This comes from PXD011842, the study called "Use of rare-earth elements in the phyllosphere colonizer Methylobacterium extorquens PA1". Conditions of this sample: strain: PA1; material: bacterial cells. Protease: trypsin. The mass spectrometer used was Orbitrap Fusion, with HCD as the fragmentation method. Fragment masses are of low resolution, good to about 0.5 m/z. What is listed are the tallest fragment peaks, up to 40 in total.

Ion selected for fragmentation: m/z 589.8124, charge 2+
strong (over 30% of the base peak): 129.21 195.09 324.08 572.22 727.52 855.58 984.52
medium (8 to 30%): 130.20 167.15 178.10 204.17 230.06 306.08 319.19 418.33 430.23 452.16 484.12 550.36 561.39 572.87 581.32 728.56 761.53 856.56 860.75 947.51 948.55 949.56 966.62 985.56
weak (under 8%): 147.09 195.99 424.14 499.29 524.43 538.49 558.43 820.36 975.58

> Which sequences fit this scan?
GHEGAPLVVDGK
Reliability: high
Runners-up: none

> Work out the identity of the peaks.
m/z 147.09: y1
m/z 204.17: y2
m/z 319.19: y3
m/z 418.33: y4
m/z 727.52: y7
m/z 855.58: y9
m/z 984.52: y10
m/z 561.39: y11 2+
m/z 195.09: b2
m/z 324.08: b3
m/z 452.16: b5
m/z 761.53: b8
m/z 975.58: b10
m/z 129.21: y1-H2O
m/z 499.29: y5-H2O
m/z 966.62: y10-H2O
m/z 306.08: b3-H2O
m/z 167.15: a2
m/z 424.14: a5
m/z 947.51: a10
m/z 728.56: y7 isotope
m/z 856.56: y9 isotope
m/z 985.56: y10 isotope